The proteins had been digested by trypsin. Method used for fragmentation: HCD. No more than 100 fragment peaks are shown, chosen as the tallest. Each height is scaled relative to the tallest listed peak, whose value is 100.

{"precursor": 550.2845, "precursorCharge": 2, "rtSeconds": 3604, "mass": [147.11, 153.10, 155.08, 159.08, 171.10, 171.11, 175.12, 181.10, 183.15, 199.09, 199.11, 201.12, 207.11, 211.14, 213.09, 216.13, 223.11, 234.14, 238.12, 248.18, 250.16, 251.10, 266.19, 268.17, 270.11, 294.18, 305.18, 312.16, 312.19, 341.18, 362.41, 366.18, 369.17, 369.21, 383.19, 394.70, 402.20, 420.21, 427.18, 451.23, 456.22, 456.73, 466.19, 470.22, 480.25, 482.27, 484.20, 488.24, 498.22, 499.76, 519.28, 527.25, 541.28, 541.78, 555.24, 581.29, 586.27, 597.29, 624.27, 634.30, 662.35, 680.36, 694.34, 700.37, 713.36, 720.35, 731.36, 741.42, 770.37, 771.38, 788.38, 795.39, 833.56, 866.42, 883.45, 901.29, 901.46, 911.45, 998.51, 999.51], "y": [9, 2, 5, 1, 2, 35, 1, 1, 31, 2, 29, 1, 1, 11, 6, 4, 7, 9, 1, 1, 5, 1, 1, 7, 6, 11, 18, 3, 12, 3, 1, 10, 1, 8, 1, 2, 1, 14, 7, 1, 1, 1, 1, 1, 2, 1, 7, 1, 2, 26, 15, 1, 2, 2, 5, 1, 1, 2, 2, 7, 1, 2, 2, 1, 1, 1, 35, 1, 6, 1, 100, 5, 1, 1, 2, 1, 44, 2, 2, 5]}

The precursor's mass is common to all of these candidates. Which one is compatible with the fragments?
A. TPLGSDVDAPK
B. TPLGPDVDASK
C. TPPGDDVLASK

Best fit: B

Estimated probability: 99%
Identified fragments:
788.38 → y8
901.46 → y9
171.11 → a2
731.36 → y7
183.15 → internal PL-CO
199.11 → b2
499.76 → y10^2
305.18 → y3
519.28 → y5
420.21 → y4
312.19 → b3
211.14 → internal PL
294.18 → b3-H2O
366.18 → y7^2
234.14 → y2
147.11 → y1
369.21 → b4
634.30 → y6
427.18 → internal PDVD
268.17 → internal PLG
270.11 → internal GPD
213.09 → internal PD
770.37 → y8-H2O
155.08 → internal GP
795.39 → b8
216.13 → y2-H2O
312.16 → internal PDV
883.45 → y9-H2O
541.78 → p-H2O^2 13C
998.51 → y10
680.36 → b7
541.28 → p-H2O^2
394.70 → y8^2
498.22 → internal PDVDA
480.25 → internal PLGPD
181.10 → b2-H2O
866.42 → b9
581.29 → b6
402.20 → y4-H2O
662.35 → b7-H2O
383.19 → internal LGPD
451.23 → y9^2
159.08 → internal AS